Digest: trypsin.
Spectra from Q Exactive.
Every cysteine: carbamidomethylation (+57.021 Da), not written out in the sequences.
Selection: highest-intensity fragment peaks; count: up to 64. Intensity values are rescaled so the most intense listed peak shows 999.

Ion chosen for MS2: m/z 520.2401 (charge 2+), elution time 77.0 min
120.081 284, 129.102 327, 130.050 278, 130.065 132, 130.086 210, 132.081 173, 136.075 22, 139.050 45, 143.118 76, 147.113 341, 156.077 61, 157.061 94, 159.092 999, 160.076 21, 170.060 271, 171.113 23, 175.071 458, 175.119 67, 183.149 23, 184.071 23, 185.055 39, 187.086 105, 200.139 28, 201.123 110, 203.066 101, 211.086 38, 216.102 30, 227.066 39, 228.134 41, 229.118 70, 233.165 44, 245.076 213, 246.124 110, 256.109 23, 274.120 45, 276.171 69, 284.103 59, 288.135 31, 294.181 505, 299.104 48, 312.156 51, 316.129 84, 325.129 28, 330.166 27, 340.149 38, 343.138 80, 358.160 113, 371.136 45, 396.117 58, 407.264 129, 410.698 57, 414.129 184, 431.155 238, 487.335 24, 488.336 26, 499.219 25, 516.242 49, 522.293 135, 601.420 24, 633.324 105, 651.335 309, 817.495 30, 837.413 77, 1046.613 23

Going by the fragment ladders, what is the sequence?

Precursor: m/z 520.2401; charge: 2+; neutral mass: 1038.466 Da.

y ladder, read from the C-terminal end, beginning with water plus a proton (19.018):
y1 147.113: +128.095 = K
y2 294.181: +147.068 = F
y3 407.264: +113.083 = L/I
y4 522.293: +115.029 = D
y5 651.335: +129.042 = E
y6 837.413: +186.078 = W
Last y -> MH+ (whole peptide): 202.06 = tentatively A + M, or D + S, order unknown

These steps get as far as {202.06}WEDLFK, leaving the gaps open. L = Leu or Ile.

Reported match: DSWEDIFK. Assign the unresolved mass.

202.06 = DS (calculated 202.059)
Total: 1038.466 Da calculated, 1038.466 Da from the precursor.

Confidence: secure
Interpreted peaks: immonium F 120.081, y1-H2O 129.102, y1-NH3 130.086, y1 147.113, immonium W 159.092, a2 175.071, b2-H2O 185.055, internal-DI-CO 201.123, b2 203.066, internal-ED-H2O 227.066, internal-DI 229.118, internal-ED 245.076, internal-SW-CO 246.124, internal-SW-H2O 256.109, internal-SW 274.120, y2-H2O 276.171, internal-WE-CO 288.135, y2 294.181, internal-WE 316.129, internal-EDI-H2O 340.149, internal-EDI 358.160, b3-H2O 371.136, y3 407.264, y6-NH3^2+ 410.698, internal-WED 431.155, y4 522.293, y5-H2O 633.324, y5 651.335, y6 837.413